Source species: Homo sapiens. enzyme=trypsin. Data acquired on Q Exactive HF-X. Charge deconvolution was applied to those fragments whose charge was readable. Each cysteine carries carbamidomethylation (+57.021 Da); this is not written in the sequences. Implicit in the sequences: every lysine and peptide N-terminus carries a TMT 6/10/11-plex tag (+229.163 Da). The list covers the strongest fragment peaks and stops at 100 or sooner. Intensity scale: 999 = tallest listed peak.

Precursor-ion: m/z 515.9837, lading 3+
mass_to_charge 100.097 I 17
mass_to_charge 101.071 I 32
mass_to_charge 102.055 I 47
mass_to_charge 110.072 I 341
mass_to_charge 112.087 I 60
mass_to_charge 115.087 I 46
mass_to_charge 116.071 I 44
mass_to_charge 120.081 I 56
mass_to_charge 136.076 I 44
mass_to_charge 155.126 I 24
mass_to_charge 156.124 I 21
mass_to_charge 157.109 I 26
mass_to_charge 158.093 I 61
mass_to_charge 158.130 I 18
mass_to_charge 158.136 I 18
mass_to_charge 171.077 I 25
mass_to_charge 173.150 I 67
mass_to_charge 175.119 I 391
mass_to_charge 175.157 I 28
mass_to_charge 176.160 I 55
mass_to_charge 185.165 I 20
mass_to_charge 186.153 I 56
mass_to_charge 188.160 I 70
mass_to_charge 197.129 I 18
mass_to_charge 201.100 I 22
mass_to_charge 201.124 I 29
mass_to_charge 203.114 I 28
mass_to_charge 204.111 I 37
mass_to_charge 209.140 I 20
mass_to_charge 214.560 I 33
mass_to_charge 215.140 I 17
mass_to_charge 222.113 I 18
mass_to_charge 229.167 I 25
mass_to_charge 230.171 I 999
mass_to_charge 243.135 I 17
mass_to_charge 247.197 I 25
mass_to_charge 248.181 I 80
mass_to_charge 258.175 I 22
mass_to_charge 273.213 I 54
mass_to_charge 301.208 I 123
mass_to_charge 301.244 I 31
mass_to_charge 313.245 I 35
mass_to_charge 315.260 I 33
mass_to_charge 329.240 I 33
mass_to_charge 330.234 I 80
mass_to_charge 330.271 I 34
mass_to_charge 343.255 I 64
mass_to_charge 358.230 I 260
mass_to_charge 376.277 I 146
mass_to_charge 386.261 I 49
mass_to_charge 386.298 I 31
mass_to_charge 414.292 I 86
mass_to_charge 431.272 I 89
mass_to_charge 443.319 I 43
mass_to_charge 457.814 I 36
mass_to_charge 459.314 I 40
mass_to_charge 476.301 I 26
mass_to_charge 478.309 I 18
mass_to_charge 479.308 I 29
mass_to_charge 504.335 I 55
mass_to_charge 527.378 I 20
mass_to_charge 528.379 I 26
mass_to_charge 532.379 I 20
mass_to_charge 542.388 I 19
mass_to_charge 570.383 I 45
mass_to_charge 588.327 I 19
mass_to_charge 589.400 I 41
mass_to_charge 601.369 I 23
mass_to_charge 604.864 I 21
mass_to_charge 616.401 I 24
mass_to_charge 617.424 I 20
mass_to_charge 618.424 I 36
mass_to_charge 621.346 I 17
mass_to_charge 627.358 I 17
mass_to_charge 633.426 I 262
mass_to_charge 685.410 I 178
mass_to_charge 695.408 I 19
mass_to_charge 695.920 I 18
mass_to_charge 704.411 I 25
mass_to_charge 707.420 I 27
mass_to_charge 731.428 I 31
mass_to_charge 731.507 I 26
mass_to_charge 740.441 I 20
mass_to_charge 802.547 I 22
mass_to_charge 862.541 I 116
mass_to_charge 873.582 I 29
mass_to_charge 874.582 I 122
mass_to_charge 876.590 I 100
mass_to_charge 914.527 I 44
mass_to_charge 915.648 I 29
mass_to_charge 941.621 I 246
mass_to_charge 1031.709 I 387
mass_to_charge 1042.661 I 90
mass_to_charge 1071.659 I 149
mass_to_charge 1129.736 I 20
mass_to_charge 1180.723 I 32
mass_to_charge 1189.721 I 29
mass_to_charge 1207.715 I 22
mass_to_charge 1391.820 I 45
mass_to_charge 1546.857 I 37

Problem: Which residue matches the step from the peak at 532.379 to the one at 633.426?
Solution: Peak-to-peak difference 101.047; matches threonine (T), residue mass 101.048.

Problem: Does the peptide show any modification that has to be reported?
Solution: No, none to report.

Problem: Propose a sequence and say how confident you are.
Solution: QIVDLDTKR
ID confidence: confident

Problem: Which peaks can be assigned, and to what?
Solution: 101.071 Imm-Q, 112.087 Imm-R-NH3, 157.109 y1-H2O, 158.093 y1-NH3, 175.119 y1, 230.171 intact tag, 330.234 a1, 358.230 b1, 431.272 y5^2, 443.319 a2, 532.379 y2, 542.388 a3, 570.383 b3, 616.401 y3-NH3, 633.426 y3, 685.410 b4, 731.428 y4-NH3

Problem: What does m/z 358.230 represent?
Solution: m/z 358.230 is assigned as b1, that is, the first residue (Q), charge 1+.

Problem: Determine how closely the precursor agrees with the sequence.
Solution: With a calculated m/z of 515.9837, the error comes to +0.1 ppm.

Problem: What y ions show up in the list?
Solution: y1, y2, y3 and y5.